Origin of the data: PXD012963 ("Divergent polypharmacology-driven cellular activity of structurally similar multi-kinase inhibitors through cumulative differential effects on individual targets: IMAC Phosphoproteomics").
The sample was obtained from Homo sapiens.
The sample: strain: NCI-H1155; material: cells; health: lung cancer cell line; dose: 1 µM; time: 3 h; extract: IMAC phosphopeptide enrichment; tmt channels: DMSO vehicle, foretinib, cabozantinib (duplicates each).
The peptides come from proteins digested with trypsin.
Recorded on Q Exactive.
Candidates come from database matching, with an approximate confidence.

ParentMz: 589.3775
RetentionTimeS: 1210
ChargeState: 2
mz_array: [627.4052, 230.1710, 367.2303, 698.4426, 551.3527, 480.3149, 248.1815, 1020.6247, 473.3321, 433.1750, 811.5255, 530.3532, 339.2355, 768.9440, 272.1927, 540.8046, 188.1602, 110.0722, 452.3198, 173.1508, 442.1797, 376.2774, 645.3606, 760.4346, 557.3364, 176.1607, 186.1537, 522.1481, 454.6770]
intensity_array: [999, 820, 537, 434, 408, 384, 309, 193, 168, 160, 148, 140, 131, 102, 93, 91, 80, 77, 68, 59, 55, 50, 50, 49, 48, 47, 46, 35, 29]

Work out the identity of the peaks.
[(376.2774, "y_1 +K[+229.1629]"), (473.3321, "y_2 +P"), (530.3532, "y_3 +G"), (627.4052, "y_4 +P"), (698.4426, "y_5 +A"), (811.5255, "y_6 +I"), (367.2303, "b_1 +[+229.1629]-H"), (480.3149, "b_2 +I"), (551.3527, "b_3 +A"), (339.2355, "a_1"), (452.3198, "a_2"), (110.0722, "immonium H"), (230.1710, "tag ion")]

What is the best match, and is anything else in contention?
[+229.1629]-HIAPGPK[+229.1629]
Probability: 99%
Other possibilities: none

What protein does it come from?
Synemin (SYNM, O15061), residues 1450 to 1456.

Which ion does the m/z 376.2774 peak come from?
The peak at m/z 376.2774 comes from y_1, that is, the last residue (K), charge 1+.

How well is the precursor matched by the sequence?
The error is +1.7 ppm, given a calculated m/z of 589.3765.